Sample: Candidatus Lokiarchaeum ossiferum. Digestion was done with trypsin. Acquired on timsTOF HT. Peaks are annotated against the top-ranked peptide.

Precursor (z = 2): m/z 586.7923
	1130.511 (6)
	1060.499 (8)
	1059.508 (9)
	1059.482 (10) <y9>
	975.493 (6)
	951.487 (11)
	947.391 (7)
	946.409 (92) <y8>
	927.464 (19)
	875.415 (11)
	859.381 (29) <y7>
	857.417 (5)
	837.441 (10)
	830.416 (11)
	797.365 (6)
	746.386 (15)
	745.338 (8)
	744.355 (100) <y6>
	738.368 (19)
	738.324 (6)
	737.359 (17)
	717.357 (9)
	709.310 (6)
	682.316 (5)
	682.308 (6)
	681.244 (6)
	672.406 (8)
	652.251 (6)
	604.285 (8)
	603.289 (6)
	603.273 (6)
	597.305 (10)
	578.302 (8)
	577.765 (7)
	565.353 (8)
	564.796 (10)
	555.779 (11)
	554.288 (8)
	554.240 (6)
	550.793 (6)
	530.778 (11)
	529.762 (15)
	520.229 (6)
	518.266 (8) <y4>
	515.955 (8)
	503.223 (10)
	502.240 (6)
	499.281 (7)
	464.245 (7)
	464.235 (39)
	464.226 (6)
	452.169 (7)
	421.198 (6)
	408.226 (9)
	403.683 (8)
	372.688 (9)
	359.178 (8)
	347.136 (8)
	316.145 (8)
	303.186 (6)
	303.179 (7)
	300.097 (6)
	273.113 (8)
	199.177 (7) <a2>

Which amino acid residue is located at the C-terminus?
Arginine, R.

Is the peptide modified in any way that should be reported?
Nope.

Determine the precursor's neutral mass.
In daltons, 1171.570, from (m/z − 1.00728) × 2.

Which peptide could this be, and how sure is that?
ILSDPEDEVR
Reliability: very strong, 99%
Could also be: none in contention

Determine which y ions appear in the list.
y4, y6, y7, y8 and y9.

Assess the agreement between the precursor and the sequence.
Error -1.7 ppm vs. calculated m/z 586.7933.

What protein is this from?
CN hydrolase domain-containing protein (NEF87_002976, A0ABY6HT45), residues 106 to 115.